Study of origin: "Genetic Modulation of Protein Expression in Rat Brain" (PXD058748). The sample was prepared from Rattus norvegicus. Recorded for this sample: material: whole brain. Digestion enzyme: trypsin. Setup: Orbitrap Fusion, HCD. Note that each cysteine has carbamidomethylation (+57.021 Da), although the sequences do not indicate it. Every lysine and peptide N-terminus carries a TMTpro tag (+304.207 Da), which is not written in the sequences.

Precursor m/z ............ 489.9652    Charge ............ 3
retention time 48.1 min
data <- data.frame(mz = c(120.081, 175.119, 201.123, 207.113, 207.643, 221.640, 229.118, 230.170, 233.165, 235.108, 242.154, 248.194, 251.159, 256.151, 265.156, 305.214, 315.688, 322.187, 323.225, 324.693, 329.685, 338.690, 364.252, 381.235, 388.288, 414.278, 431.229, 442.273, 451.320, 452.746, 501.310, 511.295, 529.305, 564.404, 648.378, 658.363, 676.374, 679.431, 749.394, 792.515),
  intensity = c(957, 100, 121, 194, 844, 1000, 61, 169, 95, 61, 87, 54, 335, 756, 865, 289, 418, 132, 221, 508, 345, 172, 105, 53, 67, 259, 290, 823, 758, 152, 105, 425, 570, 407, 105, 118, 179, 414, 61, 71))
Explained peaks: 451.320 y1 +K; 564.404 y2 +L; 679.431 y3 +D; 792.515 y4 +I; 442.273 b1 +H; 221.640 b1 2+; 529.305 b2 +S; 265.156 b2 2+; 676.374 b3 +F; 338.690 b3 2+; 452.746 b5 2+ +ID; 511.295 b2-H2O; 256.151 b2-H2O 2+; 658.363 b3-H2O; 329.685 b3-H2O 2+; 414.278 a1; 501.310 a2; 648.378 a3; 201.123 int(ID-CO); 207.113 int(SF-CO); 229.118 int(ID); 235.108 int(SF); 120.081 F immonium; 305.214 tag ion
Ranked matches: {"HSFIDLK": 0.50, "HSFLDLK": 0.50}
Precursor neutral mass: 1466.874 Da